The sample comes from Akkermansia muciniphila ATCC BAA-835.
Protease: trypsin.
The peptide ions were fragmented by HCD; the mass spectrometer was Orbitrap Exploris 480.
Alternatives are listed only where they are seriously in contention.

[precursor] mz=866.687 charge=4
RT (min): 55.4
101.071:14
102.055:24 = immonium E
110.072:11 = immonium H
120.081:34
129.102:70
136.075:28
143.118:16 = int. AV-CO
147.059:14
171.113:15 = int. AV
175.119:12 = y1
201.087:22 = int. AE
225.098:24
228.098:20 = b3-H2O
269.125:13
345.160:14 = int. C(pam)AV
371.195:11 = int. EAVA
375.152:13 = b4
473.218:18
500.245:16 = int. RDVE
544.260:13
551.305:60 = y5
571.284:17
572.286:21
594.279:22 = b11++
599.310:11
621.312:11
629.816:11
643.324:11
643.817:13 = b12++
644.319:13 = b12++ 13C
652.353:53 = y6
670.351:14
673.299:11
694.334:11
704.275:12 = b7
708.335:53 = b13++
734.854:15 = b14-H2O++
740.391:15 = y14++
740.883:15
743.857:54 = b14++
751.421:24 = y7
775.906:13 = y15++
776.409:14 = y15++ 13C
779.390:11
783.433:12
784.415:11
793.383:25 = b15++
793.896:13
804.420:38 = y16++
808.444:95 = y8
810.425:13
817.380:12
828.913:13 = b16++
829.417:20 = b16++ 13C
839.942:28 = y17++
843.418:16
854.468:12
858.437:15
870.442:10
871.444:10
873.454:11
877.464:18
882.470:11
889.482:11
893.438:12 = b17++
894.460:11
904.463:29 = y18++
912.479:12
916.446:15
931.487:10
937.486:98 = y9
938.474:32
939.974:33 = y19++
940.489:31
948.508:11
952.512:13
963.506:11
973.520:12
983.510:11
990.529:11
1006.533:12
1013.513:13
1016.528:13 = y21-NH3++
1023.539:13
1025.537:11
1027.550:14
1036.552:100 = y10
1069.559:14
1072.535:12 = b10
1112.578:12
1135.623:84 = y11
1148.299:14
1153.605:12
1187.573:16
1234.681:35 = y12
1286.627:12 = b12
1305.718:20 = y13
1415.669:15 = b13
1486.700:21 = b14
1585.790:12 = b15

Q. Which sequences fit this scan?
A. SSAEEEALVRDVEAVAEAGAC(pam)AVVVEGVTPHAAR (prob. 90%)

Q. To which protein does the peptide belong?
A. 3-methyl-2-oxobutanoate hydroxymethyltransferase (panB, B2UME9), residues 157 to 190.